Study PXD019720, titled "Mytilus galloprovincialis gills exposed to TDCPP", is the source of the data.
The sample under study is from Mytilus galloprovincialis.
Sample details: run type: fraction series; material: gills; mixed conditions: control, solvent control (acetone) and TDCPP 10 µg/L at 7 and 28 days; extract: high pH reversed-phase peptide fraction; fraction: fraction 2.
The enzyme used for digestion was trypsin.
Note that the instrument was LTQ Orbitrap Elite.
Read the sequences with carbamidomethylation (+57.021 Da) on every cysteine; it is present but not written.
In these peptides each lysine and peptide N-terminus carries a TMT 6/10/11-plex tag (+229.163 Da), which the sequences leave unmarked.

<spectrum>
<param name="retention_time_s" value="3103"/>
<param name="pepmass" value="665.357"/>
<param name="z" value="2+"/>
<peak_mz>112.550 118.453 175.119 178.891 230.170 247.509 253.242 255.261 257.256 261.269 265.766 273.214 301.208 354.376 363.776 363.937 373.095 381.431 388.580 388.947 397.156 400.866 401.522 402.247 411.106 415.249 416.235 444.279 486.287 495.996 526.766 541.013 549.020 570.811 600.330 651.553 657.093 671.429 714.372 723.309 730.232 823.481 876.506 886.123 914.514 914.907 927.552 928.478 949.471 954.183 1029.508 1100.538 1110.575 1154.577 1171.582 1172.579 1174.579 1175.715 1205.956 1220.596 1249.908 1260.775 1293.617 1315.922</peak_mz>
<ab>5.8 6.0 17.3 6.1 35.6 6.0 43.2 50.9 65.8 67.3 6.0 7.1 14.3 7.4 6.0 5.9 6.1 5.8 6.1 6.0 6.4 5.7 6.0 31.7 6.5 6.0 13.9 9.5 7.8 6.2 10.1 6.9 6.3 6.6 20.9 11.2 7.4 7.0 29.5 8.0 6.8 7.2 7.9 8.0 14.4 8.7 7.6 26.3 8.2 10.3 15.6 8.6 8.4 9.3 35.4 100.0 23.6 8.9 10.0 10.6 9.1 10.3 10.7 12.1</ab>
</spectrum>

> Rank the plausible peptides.
ANANNVDLNR
Reliability: 0.99

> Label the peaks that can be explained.
175.119,y1
230.170,intact tag
273.214,a1
301.208,b1
402.247,y3
415.249,b2
486.287,b3
600.330,b4
714.372,b5
928.478,b7
1029.508,y9

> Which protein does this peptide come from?
Carboxypeptidase E (MGAL_10B082010, A0A8B6EQP5), residues 161 to 170.

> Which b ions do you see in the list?
b1, b2, b3, b4, b5 and b7.

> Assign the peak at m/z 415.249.
The annotation at m/z 415.249 is b2, which stands for the first 2 residues (AN), charge 1+.